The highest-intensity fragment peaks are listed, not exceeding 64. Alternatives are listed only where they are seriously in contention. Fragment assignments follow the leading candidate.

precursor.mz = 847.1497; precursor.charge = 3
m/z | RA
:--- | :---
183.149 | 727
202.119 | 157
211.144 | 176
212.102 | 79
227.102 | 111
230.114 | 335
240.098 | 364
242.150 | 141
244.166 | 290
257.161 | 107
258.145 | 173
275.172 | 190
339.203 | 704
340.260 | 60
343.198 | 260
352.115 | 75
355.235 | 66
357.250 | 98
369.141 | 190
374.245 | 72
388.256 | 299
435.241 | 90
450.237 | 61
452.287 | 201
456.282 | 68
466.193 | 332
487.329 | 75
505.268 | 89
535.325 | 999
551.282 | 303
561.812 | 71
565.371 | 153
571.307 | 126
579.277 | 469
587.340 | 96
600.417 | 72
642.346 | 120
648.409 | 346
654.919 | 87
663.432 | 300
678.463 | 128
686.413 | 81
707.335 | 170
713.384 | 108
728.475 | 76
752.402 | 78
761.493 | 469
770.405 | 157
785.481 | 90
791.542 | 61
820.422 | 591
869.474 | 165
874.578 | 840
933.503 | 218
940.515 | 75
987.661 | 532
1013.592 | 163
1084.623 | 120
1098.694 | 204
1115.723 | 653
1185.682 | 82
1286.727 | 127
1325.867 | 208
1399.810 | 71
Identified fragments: 244.17 is y2 | 357.25 is y3 | 587.34 is y5 | 686.41 is y6 | 785.48 is y7 | 1013.59 is y9 | 1084.62 is y10 | 1185.68 is y11 | 1286.73 is y12 | 1399.81 is y13 | 230.11 is b2 | 343.20 is b3 | 456.28 is b4 | 571.31 is b5 | 642.35 is b6 | 713.38 is b7 | 770.41 is b8 | 869.47 is b9 | 940.52 is b10 | 212.10 is b2-H2O | 752.40 is b8-H2O | 202.12 is a2 | 258.15 is internal VAS
Top candidate: [Carbamidomethyl]-TALLDAAGVASLLTTAEVVVTEIPK [leaning]

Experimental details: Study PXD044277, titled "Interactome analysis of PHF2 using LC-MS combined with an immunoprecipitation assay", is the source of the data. Sample source (organism): Homo sapiens. For digestion, trypsin was used. Measured on Q Exactive (HCD).